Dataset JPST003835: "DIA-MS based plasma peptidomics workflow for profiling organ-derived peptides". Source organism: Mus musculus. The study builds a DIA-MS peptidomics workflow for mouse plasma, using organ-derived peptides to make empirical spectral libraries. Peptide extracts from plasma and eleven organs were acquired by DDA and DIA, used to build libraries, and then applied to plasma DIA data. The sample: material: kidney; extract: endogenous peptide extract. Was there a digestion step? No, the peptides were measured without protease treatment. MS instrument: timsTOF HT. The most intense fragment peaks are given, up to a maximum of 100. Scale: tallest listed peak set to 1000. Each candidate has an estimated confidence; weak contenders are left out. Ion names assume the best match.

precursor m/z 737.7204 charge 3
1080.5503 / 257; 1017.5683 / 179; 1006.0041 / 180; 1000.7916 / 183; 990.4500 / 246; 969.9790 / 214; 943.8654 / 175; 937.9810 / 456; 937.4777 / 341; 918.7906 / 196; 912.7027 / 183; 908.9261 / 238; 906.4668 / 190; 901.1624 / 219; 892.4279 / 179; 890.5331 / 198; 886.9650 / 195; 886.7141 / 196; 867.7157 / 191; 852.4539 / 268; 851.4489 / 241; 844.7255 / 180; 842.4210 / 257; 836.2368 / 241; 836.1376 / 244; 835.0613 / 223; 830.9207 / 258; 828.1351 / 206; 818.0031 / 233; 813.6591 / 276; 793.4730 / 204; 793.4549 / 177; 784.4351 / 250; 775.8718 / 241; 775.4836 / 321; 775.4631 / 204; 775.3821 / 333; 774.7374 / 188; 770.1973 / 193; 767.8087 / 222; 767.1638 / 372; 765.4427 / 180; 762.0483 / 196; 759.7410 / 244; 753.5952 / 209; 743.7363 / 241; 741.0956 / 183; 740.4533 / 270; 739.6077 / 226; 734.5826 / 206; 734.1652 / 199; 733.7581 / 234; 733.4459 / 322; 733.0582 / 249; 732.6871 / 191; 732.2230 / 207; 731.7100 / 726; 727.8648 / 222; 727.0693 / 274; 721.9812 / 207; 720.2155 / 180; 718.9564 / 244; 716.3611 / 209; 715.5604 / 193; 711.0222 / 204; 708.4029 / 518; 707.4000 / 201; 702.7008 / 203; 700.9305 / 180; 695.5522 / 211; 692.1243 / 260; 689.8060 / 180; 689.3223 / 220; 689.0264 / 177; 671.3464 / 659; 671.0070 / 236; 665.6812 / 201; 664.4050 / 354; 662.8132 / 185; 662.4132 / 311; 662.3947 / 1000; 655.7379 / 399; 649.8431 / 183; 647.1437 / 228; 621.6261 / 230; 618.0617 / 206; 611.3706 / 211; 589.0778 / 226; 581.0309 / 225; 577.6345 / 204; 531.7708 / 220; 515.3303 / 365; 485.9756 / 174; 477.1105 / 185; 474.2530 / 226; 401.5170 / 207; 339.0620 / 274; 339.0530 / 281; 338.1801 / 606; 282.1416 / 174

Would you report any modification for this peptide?
No, nothing to report.

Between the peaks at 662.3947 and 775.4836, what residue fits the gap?
gap=113.0889; residue=leucine or isoleucine (L/I); residue mass=113.0841

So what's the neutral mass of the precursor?
Subtract 1.00728 from the m/z and multiply the result by 3: 2210.139 Da.

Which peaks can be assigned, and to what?
515.3303 y4 | 662.3947 y5 | 775.4836 y6 | 851.4489 y14^2 | 886.9650 y15^2 | 937.4777 y16^2 | 1006.0041 y17^2 | 671.0070 y17^3 | 338.1801 b3 | 474.2530 b9^2 | 531.7708 b10^2 | 775.3821 b14^2 | 842.4210 y14-H2O^2 | 731.7100 p-H2O^3 | 937.9810 y16^2 M+1

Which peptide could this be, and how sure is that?
SLHTAHATKDMENLFQLVR
Confidence: secure